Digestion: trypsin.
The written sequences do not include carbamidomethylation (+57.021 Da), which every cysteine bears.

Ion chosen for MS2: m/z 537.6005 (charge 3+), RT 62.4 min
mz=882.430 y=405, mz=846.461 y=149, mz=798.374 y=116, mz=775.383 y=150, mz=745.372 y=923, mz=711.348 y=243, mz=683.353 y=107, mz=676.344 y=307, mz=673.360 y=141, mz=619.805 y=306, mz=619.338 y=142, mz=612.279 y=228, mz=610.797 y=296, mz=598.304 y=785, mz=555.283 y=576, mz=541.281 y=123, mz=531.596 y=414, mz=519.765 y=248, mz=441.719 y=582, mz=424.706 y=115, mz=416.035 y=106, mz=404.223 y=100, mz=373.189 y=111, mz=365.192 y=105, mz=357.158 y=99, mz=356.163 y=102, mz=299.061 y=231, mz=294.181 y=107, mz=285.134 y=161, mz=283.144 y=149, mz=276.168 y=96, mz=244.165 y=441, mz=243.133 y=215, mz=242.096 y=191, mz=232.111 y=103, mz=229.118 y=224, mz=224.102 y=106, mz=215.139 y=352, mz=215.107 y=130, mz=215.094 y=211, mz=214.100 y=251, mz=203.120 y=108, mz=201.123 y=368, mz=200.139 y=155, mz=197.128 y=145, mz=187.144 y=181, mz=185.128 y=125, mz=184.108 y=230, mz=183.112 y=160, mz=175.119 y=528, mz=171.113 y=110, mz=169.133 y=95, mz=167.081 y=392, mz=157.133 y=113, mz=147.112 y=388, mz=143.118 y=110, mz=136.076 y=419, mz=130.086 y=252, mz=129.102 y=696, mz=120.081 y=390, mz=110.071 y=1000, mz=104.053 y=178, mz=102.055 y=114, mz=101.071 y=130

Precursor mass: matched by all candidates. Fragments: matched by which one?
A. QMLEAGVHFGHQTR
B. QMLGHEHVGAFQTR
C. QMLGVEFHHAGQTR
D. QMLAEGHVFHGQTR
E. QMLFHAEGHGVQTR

The peptide is QMLEAGVHFGHQTR (A).

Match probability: 99%
Peak labels: 101.071 [a1] | 102.055 [imm E] | 104.053 [imm M] | 110.071 [imm H] | 120.081 [imm F] | 175.119 [y1] | 215.139 [internal LE-CO] | 232.111 [a2] | 242.096 [b2-H2O] | 243.133 [internal LE] | 276.168 [y2] | 285.134 [internal HF] | 356.163 [b3-NH3] | 365.192 [internal AGVH] | 373.189 [b3] | 404.223 [y3] | 424.706 [b8-H2O++] | 441.719 [y7++] | 519.765 [y9++] | 531.596 [precursor-H2O+++] | 541.281 [y4] | 555.283 [y10++] | 598.304 [y5] | 610.797 [y11-H2O++] | 612.279 [b6-H2O] | 619.805 [y11++] | 676.344 [y12++] | 711.348 [b7-H2O] | 745.372 [y6] | 882.430 [y7]